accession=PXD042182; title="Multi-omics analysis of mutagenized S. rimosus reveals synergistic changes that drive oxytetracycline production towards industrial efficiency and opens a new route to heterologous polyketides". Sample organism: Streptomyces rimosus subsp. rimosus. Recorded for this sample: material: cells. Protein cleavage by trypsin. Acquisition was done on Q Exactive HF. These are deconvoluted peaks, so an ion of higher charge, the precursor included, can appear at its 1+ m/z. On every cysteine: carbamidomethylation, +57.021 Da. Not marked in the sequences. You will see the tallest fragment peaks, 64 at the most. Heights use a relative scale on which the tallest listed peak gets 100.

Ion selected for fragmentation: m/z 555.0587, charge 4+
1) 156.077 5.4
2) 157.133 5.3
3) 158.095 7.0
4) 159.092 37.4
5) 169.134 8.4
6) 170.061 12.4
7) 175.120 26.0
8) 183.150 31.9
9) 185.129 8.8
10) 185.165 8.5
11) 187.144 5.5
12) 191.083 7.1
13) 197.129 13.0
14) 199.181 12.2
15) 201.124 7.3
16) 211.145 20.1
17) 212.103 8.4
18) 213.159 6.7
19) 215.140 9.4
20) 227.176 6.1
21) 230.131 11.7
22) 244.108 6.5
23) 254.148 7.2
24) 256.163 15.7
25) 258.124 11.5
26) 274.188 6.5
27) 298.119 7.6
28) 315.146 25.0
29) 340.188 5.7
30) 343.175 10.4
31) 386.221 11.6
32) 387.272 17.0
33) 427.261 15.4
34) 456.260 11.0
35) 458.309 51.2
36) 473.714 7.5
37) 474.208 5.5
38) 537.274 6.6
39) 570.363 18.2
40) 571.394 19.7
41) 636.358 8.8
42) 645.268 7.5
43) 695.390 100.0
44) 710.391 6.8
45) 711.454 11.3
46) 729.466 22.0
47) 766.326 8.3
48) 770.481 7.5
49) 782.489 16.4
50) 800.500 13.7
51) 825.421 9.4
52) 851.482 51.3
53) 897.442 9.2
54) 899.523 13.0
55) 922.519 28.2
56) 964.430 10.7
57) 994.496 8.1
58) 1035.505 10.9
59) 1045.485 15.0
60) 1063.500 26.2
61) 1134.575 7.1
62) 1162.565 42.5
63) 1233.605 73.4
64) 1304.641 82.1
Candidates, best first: {"YEAHQHPTVVAAIAGTLALVR": "99%"}
Modified residues: none; Calculated monoisotopic mass: 2216.2066 Da; Explained intensity: 49%; Protein match: DUF6895 domain-containing protein (SRIMR7_36805, A0ABY3ZC97); Residues: 281-301; Neutral mass: 2216.206 Da; Stretches of unproven order: Y1-H6, P7-T8, G15-T16
Fragment assignments:
157.133,internal AI-CO
158.095,y1-NH3
175.120,y1
185.129,internal AI
185.165,internal LV-CO
187.144,internal TL-CO
197.129,internal TL-H2O
201.124,internal TV
213.159,internal LV
215.140,internal TL
274.188,y2
387.272,y3
458.309,y4
473.714,b8-H2O(2+)
474.208,b8-NH3(2+)
571.394,y5
711.454,y7-H2O
729.466,y7
766.326,b6
782.489,y8-H2O
800.500,y8
964.430,b8
1035.505,a9
1045.485,b9-H2O
1063.500,b9
1134.575,a10
1162.565,b10
1233.605,b11
1304.641,b12